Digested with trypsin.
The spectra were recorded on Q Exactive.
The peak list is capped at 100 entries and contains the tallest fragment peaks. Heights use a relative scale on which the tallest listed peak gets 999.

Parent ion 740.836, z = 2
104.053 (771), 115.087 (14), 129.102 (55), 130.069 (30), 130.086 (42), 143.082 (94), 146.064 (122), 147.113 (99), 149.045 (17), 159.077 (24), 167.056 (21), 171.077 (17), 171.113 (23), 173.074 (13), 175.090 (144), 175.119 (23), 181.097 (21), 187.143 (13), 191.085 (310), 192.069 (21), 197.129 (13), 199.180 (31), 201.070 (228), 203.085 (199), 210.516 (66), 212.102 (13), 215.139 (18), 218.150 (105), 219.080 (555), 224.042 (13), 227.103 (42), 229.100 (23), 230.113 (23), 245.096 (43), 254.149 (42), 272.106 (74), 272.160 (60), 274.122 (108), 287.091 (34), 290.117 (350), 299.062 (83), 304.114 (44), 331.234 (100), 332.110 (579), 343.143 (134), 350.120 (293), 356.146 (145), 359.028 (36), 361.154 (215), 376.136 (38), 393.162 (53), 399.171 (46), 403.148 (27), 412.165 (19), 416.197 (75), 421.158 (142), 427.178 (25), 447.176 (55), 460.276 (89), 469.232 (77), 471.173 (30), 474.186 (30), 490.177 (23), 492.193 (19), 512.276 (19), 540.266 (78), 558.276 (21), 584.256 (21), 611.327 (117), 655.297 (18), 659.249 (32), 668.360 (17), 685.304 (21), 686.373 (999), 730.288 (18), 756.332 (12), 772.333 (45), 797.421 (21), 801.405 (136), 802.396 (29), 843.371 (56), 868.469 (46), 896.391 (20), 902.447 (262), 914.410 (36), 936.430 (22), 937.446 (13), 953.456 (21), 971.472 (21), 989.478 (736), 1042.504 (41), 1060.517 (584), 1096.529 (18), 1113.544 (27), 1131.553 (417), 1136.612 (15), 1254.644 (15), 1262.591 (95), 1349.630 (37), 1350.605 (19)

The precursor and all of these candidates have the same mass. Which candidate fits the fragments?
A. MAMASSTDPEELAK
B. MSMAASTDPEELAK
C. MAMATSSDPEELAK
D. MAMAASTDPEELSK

B = MSMAASTDPEELAK. b and y ion matches: 11 for A, 16 for B, 8 for C and 3 for D.

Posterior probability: 0.99
Peak annotations: 104.053 [Imm-M], 115.087 [internal-AA-CO], 129.102 [y1-H2O], 130.086 [y1-NH3], 143.082 [internal-AA], 147.113 [y1], 159.077 [internal-AS], 175.090 [internal-MA-CO], 191.085 [a2], 201.070 [b2-H2O], 203.085 [internal-MA], 212.102 [internal-AAS-H2O], 218.150 [y2], 219.080 [b2], 227.103 [internal-PE], 230.113 [internal-AAS], 272.106 [internal-SMA-H2O], 274.122 [internal-MAA], 290.117 [internal-SMA], 304.114 [internal-STD], 331.234 [y3], 332.110 [b3-H2O], 350.120 [b3], 356.146 [internal-PEE], 361.154 [internal-SMAA], 393.162 [a4], 403.148 [b4-H2O], 421.158 [b4], 460.276 [y4], 469.232 [internal-PEEL], 471.173 [internal-DPEE], 474.186 [b5-H2O], 492.193 [b5], 540.266 [internal-PEELA], 668.360 [y6-H2O], 686.373 [y6], 801.405 [y7], 902.447 [y8], 971.472 [y9-H2O], 989.478 [y9], 1042.504 [y10-H2O], 1060.517 [y10], 1113.544 [y11-H2O], 1131.553 [y11], 1262.591 [y12], 1349.630 [y13]